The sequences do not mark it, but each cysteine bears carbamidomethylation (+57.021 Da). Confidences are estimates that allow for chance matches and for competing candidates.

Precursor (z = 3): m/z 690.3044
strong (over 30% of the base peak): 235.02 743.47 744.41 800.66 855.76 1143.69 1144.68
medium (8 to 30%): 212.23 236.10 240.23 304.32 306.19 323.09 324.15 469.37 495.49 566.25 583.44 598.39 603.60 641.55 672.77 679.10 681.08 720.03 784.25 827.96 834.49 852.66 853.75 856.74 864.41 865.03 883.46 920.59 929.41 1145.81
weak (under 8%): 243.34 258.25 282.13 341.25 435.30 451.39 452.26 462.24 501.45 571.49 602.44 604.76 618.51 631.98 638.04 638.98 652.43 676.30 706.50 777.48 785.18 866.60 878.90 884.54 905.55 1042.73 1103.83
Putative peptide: NPEQNPCSVHAQCIEER picked at isotope +1 (more likely than not, 70%); else NPEQN(deam)PCSVHAQCIEER (less likely, 15%)
The 1 Da shift has two readings: isotope or deamidation.
Annotation, assuming the first:
  304.32 y2
  706.50 y5
  834.49 y6
  905.55 y7
  1042.73 y8
  571.49 y9^2+
  743.47 y12^2+
  800.66 y13^2+
  864.41 y14^2+
  212.23 b2
  341.25 b3
  469.37 b4
  583.44 b5
  855.76 y14-18^2+
  324.15 b3-17
  451.39 b4-18
  452.26 b4-17
  566.25 b5-17

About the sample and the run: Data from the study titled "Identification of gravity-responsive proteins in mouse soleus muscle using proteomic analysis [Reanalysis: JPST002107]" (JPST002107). Sample origin: Mus musculus. Soleus muscle proteins, apparently split into soluble and insoluble fractions, tryptic digestion, LC-MS/MS data-dependent acquisition on LTQ Orbitrap Elite; Mascot search against UniProt, 1% FDR; label-free quantification in Progenesis. Proteins were digested with trypsin. Instrument and fragmentation method: LTQ Orbitrap Elite, CID. Fragment tolerance: 0.5 m/z.